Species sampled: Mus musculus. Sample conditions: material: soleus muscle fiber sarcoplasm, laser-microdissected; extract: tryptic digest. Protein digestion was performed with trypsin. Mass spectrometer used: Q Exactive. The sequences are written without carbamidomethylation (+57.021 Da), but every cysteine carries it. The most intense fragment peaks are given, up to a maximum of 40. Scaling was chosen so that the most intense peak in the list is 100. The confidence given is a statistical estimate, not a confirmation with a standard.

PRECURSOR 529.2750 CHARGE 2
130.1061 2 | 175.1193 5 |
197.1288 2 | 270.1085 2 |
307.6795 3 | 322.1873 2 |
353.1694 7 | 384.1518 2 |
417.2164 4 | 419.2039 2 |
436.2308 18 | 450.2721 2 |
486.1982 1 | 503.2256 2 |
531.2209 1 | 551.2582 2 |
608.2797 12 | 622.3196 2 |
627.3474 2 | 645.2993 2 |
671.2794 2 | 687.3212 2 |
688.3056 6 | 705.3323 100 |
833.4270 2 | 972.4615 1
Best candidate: [Gln->pyro-Glu]-QLKPGDNFR
Estimated confidence: 99%
Mods: cyclisation to pyroglutamate on the N-terminus | Intensity explained: 92% | Protein match: Titin (Ttn, A2ASS6) | Position in protein: 33186-33194 | Taxon: Mus musculus | Measured neutral mass: 1056.535 Da | Order taken from the database: Q1-L2
Annotation: y1 = 175.12, a2 = 197.13, int. PGD = 270.11, y2 = 322.19, y6^2 = 353.17, int. PGDN = 384.15, y7^2 = 417.22, y3-NH3 = 419.20, y3 = 436.23, b4 = 450.27, int. PGDNF = 531.22, y4 = 551.26, y5 = 608.28, b6 = 622.32, y6-H2O = 687.32, y6-NH3 = 688.31, y6 = 705.33, y7 = 833.43